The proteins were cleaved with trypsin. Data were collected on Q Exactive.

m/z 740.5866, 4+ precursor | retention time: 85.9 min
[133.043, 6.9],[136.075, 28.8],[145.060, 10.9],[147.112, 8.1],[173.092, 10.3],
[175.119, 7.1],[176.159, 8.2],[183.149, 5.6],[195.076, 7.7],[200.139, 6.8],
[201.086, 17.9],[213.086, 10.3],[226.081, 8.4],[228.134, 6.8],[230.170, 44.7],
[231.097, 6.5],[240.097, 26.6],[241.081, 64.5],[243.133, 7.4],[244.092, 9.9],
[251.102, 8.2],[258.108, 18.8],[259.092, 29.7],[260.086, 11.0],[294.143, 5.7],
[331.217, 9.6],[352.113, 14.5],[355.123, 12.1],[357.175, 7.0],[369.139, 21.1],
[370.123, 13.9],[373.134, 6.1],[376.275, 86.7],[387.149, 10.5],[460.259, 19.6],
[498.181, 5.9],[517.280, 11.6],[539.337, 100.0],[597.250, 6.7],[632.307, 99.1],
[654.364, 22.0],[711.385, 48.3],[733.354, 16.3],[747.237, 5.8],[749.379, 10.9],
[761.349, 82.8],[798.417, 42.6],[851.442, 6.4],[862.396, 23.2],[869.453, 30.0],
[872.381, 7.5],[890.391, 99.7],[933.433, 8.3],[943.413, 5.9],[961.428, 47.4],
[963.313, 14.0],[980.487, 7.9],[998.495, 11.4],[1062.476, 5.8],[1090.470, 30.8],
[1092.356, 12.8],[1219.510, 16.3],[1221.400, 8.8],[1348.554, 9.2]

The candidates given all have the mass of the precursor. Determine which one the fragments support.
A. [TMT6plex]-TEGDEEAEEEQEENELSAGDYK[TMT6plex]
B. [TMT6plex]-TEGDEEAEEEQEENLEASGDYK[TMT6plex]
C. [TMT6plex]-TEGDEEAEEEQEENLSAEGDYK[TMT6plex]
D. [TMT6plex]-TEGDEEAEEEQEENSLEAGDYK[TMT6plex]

Answer: B
Matched fragment ions of the b and y series: 15 for A, 17 for B, 15 for C and 14 for D.

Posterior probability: 99%
Ion assignments: 136.075 = immonium Y | 145.060 = SG internal | 173.092 = EA-CO internal | 200.139 = NL-CO internal | 201.086 = EA internal | 226.081 = EN-H2O internal | 228.134 = NL internal | 230.170 = intact tag | 231.097 = EE-CO internal | 240.097 = EQ-H2O internal | 241.081 = EE-H2O internal | 243.133 = LE internal | 244.092 = EN internal | 258.108 = EQ internal | 259.092 = EE internal | 260.086 = SGD internal | 331.217 = b1 | 355.123 = EEN-H2O internal | 357.175 = ENL internal | 369.139 = EEQ-H2O internal | 373.134 = EEN internal | 376.275 = y1 | 387.149 = EEQ internal | 460.259 = b2 | 517.280 = b3 | 539.337 = y2 | 632.307 = b4 | 654.364 = y3 | 711.385 = y4 | 733.354 = y11-H2O++ | 761.349 = b5 | 798.417 = y5 | 851.442 = y6-H2O | 862.396 = y13-NH3++ | 869.453 = y6 | 872.381 = b6-H2O | 890.391 = b6 | 933.433 = a7 | 943.413 = b7-H2O | 961.428 = b7 | 980.487 = y7-H2O | 998.495 = y7 | 1062.476 = a8 | 1090.470 = b8 | 1219.510 = b9 | 1348.554 = b10